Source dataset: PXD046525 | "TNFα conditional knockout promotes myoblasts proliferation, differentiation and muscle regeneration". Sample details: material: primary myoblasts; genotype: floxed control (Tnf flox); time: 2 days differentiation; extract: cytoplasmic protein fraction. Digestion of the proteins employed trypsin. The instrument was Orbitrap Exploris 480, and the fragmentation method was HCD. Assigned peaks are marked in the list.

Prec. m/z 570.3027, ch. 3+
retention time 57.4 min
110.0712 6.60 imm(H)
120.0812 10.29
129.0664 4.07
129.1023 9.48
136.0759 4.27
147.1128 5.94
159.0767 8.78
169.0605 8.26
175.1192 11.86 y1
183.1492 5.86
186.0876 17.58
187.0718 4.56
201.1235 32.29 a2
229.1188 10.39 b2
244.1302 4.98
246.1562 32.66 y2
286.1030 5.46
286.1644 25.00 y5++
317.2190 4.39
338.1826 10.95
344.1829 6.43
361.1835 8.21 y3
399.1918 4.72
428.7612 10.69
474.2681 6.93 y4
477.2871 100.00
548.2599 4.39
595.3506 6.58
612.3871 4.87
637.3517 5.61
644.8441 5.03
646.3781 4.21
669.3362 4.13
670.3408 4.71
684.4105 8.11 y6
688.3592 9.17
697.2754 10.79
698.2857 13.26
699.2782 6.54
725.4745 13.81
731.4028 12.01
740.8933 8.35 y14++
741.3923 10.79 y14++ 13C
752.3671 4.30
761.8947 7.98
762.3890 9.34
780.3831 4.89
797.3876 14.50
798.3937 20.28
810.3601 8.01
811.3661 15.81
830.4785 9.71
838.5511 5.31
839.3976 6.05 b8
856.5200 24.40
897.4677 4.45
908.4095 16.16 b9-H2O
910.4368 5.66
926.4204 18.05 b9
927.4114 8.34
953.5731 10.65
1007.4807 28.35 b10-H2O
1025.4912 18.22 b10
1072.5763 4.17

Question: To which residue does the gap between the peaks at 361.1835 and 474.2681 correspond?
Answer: A difference of 113.0846 is observed; it matches leucine or isoleucine (L/I), residue mass 113.0841.

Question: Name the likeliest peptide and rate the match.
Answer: DILASHDSSVIPLDAR, probability 99%

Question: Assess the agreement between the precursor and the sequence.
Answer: Taking 570.3003 as the calculated m/z, the error equals +4.2 ppm.

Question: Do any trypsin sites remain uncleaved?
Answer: No, none.

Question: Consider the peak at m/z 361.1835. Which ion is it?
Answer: Ion y3 is the peak at m/z 361.1835: the last 3 residues (DAR), charge 1+.